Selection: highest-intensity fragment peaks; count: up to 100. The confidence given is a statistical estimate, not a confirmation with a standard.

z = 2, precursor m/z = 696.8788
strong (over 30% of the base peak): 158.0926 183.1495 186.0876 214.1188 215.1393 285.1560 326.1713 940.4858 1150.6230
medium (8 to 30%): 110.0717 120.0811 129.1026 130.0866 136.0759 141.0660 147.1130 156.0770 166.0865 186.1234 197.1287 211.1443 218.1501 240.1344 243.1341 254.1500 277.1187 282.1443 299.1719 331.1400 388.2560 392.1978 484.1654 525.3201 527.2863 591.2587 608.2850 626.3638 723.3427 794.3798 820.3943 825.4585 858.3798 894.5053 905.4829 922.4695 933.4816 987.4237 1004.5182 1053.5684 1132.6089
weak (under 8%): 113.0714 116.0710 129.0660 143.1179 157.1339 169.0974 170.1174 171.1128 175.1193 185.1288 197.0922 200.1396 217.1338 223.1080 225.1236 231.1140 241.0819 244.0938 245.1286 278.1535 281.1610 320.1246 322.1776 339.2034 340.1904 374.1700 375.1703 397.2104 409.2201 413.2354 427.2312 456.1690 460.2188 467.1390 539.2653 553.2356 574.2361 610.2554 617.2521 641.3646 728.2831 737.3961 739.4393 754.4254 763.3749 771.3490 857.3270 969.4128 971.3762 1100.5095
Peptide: ELPIDAQTHGLAK [high]
Chemical formula: C61H101N17O20
Mass error: +1.6 ppm
Intensity explained: 37%
Bond coverage: 10 of 12
Precursor neutral mass: 1391.743 Da
Peak assignments:
  147.11 y1
  218.15 y2
  388.26 y4
  525.32 y5
  626.36 y6
  754.43 y7
  825.46 y8
  413.24 y8++
  940.49 y9
  1053.57 y10
  527.29 y10++
  1150.62 y11
  243.13 b2
  340.19 b3
  129.10 y1-H2O
  130.09 y1-NH3
  200.14 y2-H2O
  737.40 y7-NH3
  922.47 y9-H2O
  1132.61 y11-H2O
  225.12 b2-H2O
  322.18 b3-H2O
  215.14 a2
  326.17 internal PID
  397.21 internal PIDA
  409.22 internal THGL
  110.07 immonium H

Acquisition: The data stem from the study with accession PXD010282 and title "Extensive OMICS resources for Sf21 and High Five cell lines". Species in the dataset: Spodoptera frugiperda and Trichoplusia ni. Experimental condition: strain: Sf21; material: cells; extract: tryptic peptides, high pH reversed-phase prefractionated; method: MaxQuant Andromeda peak list, HCD FTMS. The enzyme used for digestion was trypsin. Fragment m/z values are singly charged equivalents where a charge could be assigned, and as recorded otherwise.